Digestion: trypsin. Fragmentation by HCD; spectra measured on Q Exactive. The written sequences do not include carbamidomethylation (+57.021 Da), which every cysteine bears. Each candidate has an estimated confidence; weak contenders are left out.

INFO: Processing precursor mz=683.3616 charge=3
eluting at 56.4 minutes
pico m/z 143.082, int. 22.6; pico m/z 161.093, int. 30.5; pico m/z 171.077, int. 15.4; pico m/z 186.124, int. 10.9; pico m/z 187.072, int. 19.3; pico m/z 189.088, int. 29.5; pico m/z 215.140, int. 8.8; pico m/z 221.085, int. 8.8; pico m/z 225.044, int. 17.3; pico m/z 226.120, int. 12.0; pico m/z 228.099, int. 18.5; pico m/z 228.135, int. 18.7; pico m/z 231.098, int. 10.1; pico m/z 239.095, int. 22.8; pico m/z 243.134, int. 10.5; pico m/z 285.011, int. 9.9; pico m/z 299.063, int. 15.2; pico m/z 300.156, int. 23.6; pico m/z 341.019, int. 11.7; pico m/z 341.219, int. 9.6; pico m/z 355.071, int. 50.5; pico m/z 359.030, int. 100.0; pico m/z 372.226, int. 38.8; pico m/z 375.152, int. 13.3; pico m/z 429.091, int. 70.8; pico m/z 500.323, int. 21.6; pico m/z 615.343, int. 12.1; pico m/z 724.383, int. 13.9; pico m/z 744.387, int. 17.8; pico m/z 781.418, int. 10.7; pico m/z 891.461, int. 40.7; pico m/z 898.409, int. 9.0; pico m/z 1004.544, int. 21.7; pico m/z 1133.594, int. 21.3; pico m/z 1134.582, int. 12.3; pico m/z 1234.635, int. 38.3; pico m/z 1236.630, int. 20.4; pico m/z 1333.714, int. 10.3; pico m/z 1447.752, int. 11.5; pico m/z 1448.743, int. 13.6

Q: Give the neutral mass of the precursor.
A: Take the m/z, subtract 1.00728, multiply what remains by 3, and you get 2047.063 Da.

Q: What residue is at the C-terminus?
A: K, lysine.

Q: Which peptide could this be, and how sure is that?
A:
* STGEILNVTEIFEDKPQK - 0.99

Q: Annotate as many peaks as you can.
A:
161.093,a2
171.077,b2-H2O
187.072,int GE
189.088,b2
215.140,int EI-CO
226.120,int PQ
228.099,b3-H2O
228.135,int LN
231.098,int TE
243.134,int EI
300.156,int GEI
341.219,int ILN
372.226,y3
375.152,b4
500.323,y4
615.343,y5
724.383,y12++
744.387,y6
891.461,y7
1004.544,y8
1133.594,y9
1234.635,y10
1333.714,y11
1447.752,y12
1448.743,y12 iso1

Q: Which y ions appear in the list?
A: y3, y4, y5, y6, y7, y8, y9, y10, y11 and y12.

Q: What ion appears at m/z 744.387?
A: You are looking at y6 at m/z 744.387, which corresponds to the last 6 residues (EDKPQK), charge 1+.